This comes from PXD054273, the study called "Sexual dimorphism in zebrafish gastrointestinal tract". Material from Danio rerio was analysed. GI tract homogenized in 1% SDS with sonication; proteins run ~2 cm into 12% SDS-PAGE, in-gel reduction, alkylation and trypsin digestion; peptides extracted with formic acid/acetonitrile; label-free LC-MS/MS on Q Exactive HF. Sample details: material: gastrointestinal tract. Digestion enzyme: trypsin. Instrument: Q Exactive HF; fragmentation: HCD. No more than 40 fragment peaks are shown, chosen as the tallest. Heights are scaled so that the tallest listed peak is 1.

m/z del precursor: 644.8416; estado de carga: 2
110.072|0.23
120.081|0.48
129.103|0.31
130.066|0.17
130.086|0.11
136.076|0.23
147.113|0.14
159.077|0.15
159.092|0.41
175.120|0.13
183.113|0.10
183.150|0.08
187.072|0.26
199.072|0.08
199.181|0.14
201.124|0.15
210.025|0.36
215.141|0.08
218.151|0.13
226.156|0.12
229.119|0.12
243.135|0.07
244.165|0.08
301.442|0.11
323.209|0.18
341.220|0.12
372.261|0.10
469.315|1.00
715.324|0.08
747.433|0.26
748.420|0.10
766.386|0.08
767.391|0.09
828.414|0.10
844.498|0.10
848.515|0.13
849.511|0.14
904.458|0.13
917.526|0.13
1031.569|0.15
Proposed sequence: DAANGITSLLDAK - 0.99
Modified residues: none
Chemical formula: C54H93N15O21
Precursor error: +1.2 ppm
Explained intensity: 25%
Measured neutral mass: 1287.669 Da
Residues the ladder does not order: D1-A2, G5-I6, T7-D11
Assigned peaks:
147.113: y(1)
218.151: y(2)
747.433: y(7)
917.526: y(9)
1031.569: y(10)
187.072: b(2)
129.103: y(1)-18
130.086: y(1)-17
201.124: y(2)-17
159.077: a(2)